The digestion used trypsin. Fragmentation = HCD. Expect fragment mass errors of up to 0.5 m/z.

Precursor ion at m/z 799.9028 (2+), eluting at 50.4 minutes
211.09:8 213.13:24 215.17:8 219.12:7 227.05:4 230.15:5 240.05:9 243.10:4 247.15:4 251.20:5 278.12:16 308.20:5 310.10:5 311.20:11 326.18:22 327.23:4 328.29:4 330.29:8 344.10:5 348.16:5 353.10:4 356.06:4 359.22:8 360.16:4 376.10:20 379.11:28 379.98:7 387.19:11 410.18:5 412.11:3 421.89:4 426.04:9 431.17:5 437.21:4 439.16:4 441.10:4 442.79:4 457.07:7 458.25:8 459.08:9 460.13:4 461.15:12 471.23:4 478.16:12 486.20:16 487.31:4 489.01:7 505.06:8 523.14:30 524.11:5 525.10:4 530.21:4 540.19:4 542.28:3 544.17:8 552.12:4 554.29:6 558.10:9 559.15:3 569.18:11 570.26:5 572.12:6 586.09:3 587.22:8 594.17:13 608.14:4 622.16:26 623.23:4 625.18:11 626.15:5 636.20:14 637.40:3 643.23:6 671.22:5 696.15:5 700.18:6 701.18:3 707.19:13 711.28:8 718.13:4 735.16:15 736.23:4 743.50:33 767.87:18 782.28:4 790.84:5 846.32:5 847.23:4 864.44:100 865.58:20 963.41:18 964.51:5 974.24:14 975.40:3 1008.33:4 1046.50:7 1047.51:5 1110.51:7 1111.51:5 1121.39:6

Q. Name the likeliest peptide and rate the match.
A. LPDYM(+15.99)VPAAFVTMK
Est. probability: 99%
Runners-up: none

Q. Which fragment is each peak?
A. 278.12 y2, 379.11 y3, 478.16 y4, 625.18 y5, 696.15 y6, 864.44 y8, 963.41 y9, 1110.51 y10, 743.50 y13^2, 211.09 b2, 326.18 b3, 489.01 b4, 636.20 b5, 735.16 b6, 974.24 b9, 1121.39 b10, 846.32 y8-18, 308.20 b3-18, 471.23 b4-18, 707.19 a6, 461.15 a4 or y4-17, 379.98 y3 M+1, 626.15 y5 M+1, 736.23 b6 M+1, 847.23 y8-18 M+1, 865.58 y8 M+1, 964.51 y9 M+1, 975.40 b9 M+1, 1111.51 y10 M+1

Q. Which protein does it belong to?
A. Dimodular nonribosomal peptide synthase (dhbF, P45745), residues 1995 to 2008.

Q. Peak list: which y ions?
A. y2, y3, y4, y5, y6, y8, y9, y10 and y13.